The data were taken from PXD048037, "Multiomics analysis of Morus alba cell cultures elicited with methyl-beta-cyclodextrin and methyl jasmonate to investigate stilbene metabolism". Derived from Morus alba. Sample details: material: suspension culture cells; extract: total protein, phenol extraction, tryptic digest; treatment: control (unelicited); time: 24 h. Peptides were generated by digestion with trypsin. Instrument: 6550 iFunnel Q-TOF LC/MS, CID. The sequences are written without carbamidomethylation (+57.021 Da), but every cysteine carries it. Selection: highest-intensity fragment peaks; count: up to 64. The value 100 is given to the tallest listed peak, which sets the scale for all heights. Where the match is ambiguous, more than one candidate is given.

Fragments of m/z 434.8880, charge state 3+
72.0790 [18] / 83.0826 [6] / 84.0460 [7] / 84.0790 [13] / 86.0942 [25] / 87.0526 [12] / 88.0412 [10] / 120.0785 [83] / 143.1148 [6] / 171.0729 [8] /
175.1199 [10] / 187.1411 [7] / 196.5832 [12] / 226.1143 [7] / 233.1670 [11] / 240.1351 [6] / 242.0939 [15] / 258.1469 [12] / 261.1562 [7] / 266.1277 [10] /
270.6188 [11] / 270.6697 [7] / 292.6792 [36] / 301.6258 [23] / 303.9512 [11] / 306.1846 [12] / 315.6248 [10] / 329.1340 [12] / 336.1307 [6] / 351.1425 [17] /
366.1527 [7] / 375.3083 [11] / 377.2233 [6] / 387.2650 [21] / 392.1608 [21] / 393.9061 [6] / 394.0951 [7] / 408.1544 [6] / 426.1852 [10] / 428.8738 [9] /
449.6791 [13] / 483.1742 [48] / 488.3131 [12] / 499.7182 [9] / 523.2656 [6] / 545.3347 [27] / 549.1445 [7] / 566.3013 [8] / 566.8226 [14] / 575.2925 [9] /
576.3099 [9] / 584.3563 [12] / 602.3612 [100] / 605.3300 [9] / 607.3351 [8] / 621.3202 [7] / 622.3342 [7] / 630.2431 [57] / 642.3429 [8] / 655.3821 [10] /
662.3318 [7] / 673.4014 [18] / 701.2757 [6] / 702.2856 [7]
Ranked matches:
  HQGCFAGGTVLR, probability 0.99
Chemical formula: C55H87N19O16S
Bond coverage: 8 of 11
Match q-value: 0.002
Measured neutral mass: 1301.642 Da
Peptide ends: one end was not made by the enzyme
Peak labels:
72.0790	Imm-V
86.0942	Imm-L/I
120.0785	Imm-F
175.1199	y1
242.0939	b4²⁺
266.1277	b2
292.6792	y6-H2O²⁺
315.6248	b5²⁺
351.1425	b6²⁺
387.2650	y3
428.8738	p-H2O³⁺
449.6791	b9-H2O²⁺
483.1742	b4
488.3131	y4
499.7182	b10-NH3²⁺
545.3347	y5
584.3563	y6-H2O
602.3612	y6
630.2431	b5
655.3821	y7-H2O
673.4014	y7
701.2757	b6